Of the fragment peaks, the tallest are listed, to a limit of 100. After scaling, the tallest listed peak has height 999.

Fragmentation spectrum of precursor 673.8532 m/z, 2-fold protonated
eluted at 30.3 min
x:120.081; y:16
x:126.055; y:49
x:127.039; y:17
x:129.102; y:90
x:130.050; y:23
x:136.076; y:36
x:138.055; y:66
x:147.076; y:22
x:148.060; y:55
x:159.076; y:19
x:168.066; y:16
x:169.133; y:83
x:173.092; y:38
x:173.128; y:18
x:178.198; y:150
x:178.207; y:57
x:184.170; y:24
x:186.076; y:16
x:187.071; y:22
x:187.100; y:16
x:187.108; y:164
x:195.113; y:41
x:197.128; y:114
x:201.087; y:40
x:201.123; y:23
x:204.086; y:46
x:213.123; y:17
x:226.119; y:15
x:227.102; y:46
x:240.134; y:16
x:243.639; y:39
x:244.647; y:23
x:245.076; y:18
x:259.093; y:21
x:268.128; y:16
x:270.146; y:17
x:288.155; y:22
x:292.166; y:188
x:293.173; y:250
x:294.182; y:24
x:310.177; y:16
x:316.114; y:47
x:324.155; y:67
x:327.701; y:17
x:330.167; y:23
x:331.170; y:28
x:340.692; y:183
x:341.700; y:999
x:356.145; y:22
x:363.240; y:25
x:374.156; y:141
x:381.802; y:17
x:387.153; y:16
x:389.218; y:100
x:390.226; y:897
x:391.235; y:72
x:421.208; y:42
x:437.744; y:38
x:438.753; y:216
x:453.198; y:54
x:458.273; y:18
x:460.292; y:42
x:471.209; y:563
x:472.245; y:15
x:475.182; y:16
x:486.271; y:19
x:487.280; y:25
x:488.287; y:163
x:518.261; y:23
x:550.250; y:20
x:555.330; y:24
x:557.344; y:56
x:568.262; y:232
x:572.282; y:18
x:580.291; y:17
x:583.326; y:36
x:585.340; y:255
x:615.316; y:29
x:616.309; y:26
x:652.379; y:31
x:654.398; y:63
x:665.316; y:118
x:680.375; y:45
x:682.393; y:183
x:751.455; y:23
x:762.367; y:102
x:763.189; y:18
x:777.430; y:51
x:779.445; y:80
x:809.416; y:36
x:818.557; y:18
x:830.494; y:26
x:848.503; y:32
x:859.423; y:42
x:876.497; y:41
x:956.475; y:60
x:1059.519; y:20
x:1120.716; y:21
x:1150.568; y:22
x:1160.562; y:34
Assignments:
| m/z | ion |
|---|---|
| 148.06 | y1 |
| 374.16 | y3 |
| 471.21 | y4 |
| 568.26 | y5 |
| 665.32 | y6 |
| 762.37 | y7 |
| 859.42 | y8 |
| 956.48 | y9 |
| 197.13 | b2 |
| 294.18 | b3 |
| 391.24 | b4 |
| 488.29 | b5 |
| 585.34 | b6 |
| 682.39 | b7 |
| 779.45 | b8 |
| 876.50 | b9 |
| 130.05 | y1-H2O |
| 259.09 | y2-H2O |
| 356.15 | y3-H2O |
| 453.20 | y4-H2O |
| 550.25 | y5-H2O |
| 169.13 | a2 |
| 363.24 | a4 |
| 460.29 | a5 |
| 557.34 | a6 |
| 654.40 | a7 |
| 751.46 | a8 |
| 848.50 | a9 |
| 292.17 | PPP internal |
| 324.16 | PPE internal |
| 389.22 | PPPP internal |
| 421.21 | PPPE internal |
| 486.27 | PPPPP internal |
| 518.26 | PPPPE internal |
| 583.33 | PPPPPP internal |
| 615.32 | PPPPPE internal |
Matches: {"VPPPPPPPPPPEE": "strong", "PVPPPPPPPPPEE": "very weak"}
Two adjacent residues could be the other way round.
Mods: none
Elemental formula: C65H95N13O18
Calculated mass: 1345.6918 Da
Precursor error: +0.0 ppm
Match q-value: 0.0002
Source protein: HMA domain-containing protein (LOC112282741, A0A2K1KK92)
Residues: 102-114
Species: Physcomitrium patens

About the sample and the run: The material is from Physcomitrium patens. Recorded for this sample: material: gametophore; extract: endogenous peptides. Was there a digestion step? No, the peptides were measured without protease treatment. Instrument and fragmentation method: Q Exactive HF, HCD.